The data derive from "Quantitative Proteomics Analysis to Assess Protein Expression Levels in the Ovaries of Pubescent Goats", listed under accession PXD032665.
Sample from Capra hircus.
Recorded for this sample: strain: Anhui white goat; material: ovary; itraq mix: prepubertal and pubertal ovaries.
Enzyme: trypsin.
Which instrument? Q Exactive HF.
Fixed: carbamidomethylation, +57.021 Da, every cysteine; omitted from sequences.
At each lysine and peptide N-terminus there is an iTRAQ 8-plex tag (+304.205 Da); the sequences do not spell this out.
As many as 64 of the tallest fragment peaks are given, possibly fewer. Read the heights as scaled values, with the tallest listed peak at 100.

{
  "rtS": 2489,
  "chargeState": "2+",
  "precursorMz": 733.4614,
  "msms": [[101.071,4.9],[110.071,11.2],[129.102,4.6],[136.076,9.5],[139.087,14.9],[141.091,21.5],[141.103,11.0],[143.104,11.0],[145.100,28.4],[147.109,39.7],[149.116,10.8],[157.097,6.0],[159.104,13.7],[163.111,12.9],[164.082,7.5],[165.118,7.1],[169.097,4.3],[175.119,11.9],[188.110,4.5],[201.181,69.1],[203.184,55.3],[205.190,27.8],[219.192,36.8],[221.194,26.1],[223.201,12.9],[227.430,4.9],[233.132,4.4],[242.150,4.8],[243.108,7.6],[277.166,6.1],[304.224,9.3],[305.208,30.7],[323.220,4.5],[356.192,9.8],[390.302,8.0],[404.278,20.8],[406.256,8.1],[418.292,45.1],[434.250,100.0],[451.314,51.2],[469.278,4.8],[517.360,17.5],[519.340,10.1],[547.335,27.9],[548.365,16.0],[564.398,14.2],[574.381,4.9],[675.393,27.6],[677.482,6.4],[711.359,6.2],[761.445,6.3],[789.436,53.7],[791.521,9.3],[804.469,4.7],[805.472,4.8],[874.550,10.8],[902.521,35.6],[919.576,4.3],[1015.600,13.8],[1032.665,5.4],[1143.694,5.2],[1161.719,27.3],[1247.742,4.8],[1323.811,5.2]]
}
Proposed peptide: ELQNLLK (65%); EIQNLIK (35%)
Mass alone cannot separate the I and L versions.
Measured neutral mass: 1464.908 Da
Assignments (best match): 451.314 is y1; 564.398 is y2; 677.482 is y3; 791.521 is y4; 919.576 is y5; 1032.665 is y6; 434.250 is b1; 547.335 is b2; 675.393 is b3; 789.436 is b4; 902.521 is b5; 1015.600 is b6; 406.256 is a1; 519.340 is a2; 761.445 is a4; 356.192 is int(LQN); 101.071 is Imm-Q; 305.208 is intact tag